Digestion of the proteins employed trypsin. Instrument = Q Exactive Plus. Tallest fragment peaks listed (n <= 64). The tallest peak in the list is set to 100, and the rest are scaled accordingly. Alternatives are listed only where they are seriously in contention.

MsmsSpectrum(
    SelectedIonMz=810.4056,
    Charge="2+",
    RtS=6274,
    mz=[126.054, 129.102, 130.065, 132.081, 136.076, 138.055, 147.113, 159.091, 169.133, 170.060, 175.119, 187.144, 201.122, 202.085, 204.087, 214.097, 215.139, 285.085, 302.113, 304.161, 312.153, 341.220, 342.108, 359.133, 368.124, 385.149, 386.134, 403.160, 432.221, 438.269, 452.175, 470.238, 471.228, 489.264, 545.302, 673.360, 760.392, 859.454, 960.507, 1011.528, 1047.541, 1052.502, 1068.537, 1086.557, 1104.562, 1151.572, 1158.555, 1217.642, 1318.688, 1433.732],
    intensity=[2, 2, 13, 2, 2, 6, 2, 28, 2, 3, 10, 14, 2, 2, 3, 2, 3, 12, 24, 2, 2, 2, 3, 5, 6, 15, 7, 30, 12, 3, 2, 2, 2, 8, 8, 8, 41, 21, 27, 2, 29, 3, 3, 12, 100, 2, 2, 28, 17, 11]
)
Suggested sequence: WDTLGSTVSQLQER - 99%
Modified residues: none | Formula: C69H110N20O25 | Intensity explained: 80% | Cleavages seen: 13 of 13 | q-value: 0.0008 | Neutral mass: 1618.797 Da | Peptide ends: one end was not made by the enzyme | Residues whose order the peaks leave open: none
Peak labels: y1 (175.119) | y2 (304.161) | y3 (432.221) | y4 (545.302) | y5 (673.360) | y6 (760.392) | y7 (859.454) | y8 (960.507) | y9 (1047.541) | y10 (1104.562) | y11 (1217.642) | y12 (1318.688) | y13 (1433.732) | b2 (302.113) | b3 (403.160) | y10-H2O (1086.557) | b3-H2O (385.149) | int. TL-CO (187.144) | int. TV (201.122) | int. TL (215.139) | imm. W (159.091)